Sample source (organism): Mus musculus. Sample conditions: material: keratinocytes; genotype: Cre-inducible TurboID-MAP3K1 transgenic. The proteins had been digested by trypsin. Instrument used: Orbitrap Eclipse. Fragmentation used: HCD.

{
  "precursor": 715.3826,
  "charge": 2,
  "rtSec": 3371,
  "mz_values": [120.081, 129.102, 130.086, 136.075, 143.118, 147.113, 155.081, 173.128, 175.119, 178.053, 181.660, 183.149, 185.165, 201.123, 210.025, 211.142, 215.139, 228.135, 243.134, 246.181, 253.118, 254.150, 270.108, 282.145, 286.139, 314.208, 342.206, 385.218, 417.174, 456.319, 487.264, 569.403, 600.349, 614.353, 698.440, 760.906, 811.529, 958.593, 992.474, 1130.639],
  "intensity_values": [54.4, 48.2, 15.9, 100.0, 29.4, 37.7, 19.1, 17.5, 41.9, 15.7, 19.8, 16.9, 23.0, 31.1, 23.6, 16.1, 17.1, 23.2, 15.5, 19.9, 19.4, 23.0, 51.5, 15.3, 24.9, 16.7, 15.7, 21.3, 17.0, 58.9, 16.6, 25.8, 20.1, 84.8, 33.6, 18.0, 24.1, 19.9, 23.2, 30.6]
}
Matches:
1) DSPGDFLELPIVK, 99%
Mods: none
Share of listed intensity explained: 46%
Bonds covered: 9 of 12
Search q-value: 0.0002
Source protein: Nuclear pore complex protein Nup98-Nup96 (Nup98, Q6PFD9)
Taxon: Mus musculus
Measured neutral mass: 1428.751 Da
Order not fixed by the main ion series: D1-S2, G4-D5, P10-I11
Peak identities: {"147.113": "y1 +K", "246.181": "y2 +V", "456.319": "y4 +PI", "569.403": "y5 +L", "698.440": "y6 +E", "811.529": "y7 +L", "958.593": "y8 +F", "1130.639": "y10 +GD", "614.353": "y11(2+) +P", "129.102": "y1-H2O", "130.086": "y1-NH3", "270.108": "internal PGD", "417.174": "internal PGDF", "120.081": "immonium F"}